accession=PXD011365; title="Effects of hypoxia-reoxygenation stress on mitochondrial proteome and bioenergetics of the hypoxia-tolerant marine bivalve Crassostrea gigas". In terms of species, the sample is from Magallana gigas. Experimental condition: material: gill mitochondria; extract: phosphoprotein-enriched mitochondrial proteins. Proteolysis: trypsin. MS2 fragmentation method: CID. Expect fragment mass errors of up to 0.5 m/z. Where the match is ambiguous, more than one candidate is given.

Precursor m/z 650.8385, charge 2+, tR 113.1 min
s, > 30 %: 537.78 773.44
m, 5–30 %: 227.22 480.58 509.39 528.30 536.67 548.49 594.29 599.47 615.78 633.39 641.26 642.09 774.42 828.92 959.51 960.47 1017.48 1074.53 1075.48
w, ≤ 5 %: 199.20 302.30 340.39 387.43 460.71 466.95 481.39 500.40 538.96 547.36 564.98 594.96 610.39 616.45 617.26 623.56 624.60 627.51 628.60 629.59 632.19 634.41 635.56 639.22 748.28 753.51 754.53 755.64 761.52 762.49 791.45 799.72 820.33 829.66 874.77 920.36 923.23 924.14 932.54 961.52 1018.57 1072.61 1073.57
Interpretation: LLGPFPEWEGR
Est. probability: 99%
Alternative assignments: none in contention
Mods: none
Formula: C62H89N15O16
Calculated mass: 1299.6612 Da
Error: +1.0 ppm
Cleavages seen: 6 of 10
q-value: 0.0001
Precursor neutral mass: 1299.662 Da
Residues whose order the peaks leave open: P6-E7, W8-R11
Assigned peaks:
| m/z | ion |
|---|---|
| 199.20 | a2 |
| 227.22 | b2 |
| 460.71 | y7++ |
| 509.39 | y8++ |
| 528.30 | b5 |
| 537.78 | y9++ |
| 547.36 | y4 |
| 594.29 | y10++ |
| 642.09 | p-H2O++ |
| 754.53 | b7 |
| 773.44 | y6 |
| 774.42 | y6 isotope |
| 920.36 | y7 |
| 1017.48 | y8 |
| 1018.57 | y8 isotope |
| 1074.53 | y9 |
| 1075.48 | y9 isotope |